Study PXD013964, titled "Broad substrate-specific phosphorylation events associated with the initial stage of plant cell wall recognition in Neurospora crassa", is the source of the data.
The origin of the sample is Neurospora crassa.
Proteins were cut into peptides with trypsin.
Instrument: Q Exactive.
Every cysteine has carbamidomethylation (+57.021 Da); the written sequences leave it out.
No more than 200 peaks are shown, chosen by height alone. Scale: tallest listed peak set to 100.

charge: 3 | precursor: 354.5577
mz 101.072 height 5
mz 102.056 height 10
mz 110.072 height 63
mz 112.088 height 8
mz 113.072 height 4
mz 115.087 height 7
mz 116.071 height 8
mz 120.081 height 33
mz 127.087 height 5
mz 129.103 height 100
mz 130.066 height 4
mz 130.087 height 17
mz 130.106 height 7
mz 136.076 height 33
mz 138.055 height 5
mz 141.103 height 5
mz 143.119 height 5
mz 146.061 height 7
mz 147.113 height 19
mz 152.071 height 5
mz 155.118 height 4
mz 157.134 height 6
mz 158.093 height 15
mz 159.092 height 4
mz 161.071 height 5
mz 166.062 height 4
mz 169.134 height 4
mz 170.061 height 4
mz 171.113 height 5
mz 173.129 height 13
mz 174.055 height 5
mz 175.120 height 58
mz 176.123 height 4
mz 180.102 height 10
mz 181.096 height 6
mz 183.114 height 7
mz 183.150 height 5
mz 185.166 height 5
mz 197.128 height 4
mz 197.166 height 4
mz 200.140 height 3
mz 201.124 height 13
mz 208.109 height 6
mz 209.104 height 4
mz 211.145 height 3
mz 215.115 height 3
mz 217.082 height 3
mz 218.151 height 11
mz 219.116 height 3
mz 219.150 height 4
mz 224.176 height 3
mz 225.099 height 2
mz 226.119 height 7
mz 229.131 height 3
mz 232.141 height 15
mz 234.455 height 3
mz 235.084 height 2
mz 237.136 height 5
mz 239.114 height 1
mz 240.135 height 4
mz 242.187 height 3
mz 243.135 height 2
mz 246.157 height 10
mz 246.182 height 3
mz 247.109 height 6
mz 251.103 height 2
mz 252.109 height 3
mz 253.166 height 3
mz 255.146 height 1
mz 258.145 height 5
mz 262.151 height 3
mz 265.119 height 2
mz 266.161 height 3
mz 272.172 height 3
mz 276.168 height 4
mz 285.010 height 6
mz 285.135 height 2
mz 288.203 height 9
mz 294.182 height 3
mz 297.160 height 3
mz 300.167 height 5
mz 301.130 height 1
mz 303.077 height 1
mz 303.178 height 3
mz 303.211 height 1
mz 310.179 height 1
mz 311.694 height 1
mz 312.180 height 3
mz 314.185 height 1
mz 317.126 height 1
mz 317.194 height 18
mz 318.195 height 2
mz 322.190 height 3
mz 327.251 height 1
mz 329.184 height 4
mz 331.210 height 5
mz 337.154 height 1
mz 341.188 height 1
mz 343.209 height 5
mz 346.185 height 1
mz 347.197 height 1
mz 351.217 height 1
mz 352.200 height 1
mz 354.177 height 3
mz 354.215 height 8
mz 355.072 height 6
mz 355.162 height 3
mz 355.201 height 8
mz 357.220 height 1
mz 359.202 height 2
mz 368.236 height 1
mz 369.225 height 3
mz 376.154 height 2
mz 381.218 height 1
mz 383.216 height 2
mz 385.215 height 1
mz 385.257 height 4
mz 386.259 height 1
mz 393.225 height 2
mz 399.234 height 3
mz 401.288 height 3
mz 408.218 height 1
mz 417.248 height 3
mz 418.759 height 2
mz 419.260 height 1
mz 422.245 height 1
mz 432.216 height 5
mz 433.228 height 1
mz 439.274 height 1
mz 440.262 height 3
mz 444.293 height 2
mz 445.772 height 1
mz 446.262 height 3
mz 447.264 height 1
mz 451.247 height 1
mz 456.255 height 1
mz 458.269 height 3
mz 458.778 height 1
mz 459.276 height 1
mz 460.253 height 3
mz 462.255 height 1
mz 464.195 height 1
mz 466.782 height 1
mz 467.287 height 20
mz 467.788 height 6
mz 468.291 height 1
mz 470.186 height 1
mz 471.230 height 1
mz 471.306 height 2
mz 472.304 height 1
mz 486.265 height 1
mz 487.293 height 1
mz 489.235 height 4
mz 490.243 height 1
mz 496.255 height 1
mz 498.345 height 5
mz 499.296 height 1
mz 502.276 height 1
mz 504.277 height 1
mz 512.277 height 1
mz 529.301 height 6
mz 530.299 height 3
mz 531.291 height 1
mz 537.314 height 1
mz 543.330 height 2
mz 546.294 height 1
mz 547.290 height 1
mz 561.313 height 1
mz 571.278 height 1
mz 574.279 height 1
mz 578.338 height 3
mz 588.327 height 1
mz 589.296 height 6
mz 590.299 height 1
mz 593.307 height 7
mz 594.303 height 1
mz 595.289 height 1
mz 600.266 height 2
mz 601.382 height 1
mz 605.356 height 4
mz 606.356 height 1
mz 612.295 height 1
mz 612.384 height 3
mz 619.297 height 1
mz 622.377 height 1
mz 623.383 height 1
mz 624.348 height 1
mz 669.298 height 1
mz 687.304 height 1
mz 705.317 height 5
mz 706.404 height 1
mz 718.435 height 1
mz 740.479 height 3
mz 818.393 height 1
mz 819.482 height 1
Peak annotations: imm(H) 110.072 | imm(R-NH3) 112.088 | a2 157.134 | y1-NH3 158.093 | y1 175.120 | y1 isotope 176.123 | y2 288.203 | b3 322.190 | y3 401.288 | y7++ 439.274 | y4 498.345 | y5 612.384 | y6 740.479
Top hit: LAHKNPLIR
Assignment confidence: leaning
Alternatives: none found
Observed mass: 1060.651 Da